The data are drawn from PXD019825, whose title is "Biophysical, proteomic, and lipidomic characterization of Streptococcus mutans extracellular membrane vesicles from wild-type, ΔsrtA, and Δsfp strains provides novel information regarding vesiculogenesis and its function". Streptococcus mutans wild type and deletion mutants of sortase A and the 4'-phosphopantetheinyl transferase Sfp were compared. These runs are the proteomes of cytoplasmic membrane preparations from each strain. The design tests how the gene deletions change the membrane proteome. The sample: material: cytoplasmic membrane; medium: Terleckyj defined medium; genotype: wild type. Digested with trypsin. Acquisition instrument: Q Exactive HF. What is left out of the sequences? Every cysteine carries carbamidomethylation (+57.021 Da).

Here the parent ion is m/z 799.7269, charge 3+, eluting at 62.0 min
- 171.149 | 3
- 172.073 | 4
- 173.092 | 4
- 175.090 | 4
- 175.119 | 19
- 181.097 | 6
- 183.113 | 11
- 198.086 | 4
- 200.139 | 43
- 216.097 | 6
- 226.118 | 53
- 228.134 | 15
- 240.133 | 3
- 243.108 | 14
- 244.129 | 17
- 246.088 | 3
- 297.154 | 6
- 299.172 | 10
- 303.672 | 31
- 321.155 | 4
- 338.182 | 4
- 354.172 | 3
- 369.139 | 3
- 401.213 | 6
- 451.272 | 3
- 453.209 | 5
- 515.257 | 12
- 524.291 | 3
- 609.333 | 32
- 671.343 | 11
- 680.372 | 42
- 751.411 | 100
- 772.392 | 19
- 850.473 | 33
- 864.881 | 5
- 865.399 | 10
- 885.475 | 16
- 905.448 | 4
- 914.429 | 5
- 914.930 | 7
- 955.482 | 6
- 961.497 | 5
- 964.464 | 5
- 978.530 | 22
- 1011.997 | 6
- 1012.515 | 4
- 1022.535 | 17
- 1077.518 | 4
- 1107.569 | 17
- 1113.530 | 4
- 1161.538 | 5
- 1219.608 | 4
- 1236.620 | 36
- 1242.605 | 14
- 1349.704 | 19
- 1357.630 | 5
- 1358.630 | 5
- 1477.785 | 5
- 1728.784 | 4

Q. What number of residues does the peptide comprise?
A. Its length is 22 residues.

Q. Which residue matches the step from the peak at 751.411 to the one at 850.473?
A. Delta = 99.062; match: valine (V) (residue mass 99.068).

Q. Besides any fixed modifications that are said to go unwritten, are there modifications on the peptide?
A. No, none to report.

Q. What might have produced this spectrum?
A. ATAMNTSNEKIEEQVAAGTLYR
P(correct): 0.99

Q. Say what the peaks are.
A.
175.119 → y1
338.182 → y2
451.272 → y3
609.333 → y5
680.372 → y6
751.411 → y7
850.473 → y8
978.530 → y9
1107.569 → y10
1236.620 → y11
1349.704 → y12
1477.785 → y13
1011.997 → y18++
1077.518 → y19++
173.092 → b2
244.129 → b3
1161.538 → b11
321.155 → y2-NH3
961.497 → y9-NH3
1219.608 → y11-NH3
226.118 → b3-H2O
914.429 → b18-H2O++
914.930 → b18-NH3++
198.086 → internal-NT-H2O
216.097 → internal-NT
246.088 → internal-MN
299.172 → internal-QVA
Probable second peptide in the scan: NIGNAVVGANEDGYHLTGVNPER (3+, m/z 799.39): b2 228.134, y3 401.213, y4 515.257, y6 671.343, y7 772.392, y8 885.475, y9 1022.535, y16 1728.784